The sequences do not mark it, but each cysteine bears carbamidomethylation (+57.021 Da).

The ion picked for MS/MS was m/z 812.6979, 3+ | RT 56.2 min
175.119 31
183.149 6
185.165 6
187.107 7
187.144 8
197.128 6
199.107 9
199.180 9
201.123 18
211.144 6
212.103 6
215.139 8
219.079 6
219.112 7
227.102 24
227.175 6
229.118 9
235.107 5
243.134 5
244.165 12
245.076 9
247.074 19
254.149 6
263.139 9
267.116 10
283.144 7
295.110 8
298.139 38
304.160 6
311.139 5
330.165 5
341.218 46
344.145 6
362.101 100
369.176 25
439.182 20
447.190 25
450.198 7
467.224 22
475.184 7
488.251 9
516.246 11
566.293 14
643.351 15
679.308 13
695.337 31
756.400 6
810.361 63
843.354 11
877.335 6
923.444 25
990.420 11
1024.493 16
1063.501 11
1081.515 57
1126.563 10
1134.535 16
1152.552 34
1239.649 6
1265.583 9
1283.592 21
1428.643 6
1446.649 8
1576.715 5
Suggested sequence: MDDIPEAAFYMAGTIDEVYER
Chance of being right: 0.99
Chemical formula: C107H158N24O37S2 | Monoisotopic mass: 2435.0661 Da | Precursor mass error: +2.4 ppm | Matched intensity: 81% | Protein: ATP synthase subunit beta (atpD, A3DIM9) | Position in protein: 440-460 | Protein's organism: Acetivibrio thermocellus | Residues the ladder does not order: M1-D2, P5-A8
Matched peaks: y1 = 175.119, y2 = 304.160, y3 = 467.224, y4 = 566.293, y5 = 695.337, y6 = 810.361, y7 = 923.444, y8 = 1024.493, y9 = 1081.515, y10 = 1152.552, y11 = 1283.592, y12 = 1446.649, b2 = 247.074, b3 = 362.101, b4 = 475.184, b8 = 843.354, b9 = 990.420, y3-NH3 = 450.198, y9-H2O = 1063.501, y10-H2O = 1134.535, y11-H2O = 1265.583, y12-H2O = 1428.643, a2 = 219.079, a4 = 447.190, internal IP-CO = 183.149, internal TI-CO = 187.144, internal TI-H2O = 197.128, internal PE-CO = 199.107, internal DI-CO = 201.123, internal IP = 211.144, internal TI = 215.139, internal AF = 219.112, internal PE = 227.102, internal DI = 229.118, internal DE = 245.076, internal VY = 263.139, internal YM-CO = 267.116, internal FY-CO = 283.144, internal YM = 295.110, internal PEA = 298.139, internal FY = 311.139, internal TID = 330.165, internal DDI = 344.145, internal PEAA = 369.176, internal PEAAF = 516.246, internal PEAAFY = 679.308

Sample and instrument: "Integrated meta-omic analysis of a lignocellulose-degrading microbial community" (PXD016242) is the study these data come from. Recorded for this sample: organism: SEM1b microbial consortium (Ruminiclostridium thermocellum, Coprothermobacter proteolyticus, Methanothermobacter thermautotrophicus and others); material: cells from culture; medium: spruce cellulose medium; time: 18 h. The enzyme used for digestion was trypsin. Spectra were acquired by HCD fragmentation; the instrument was Q Exactive.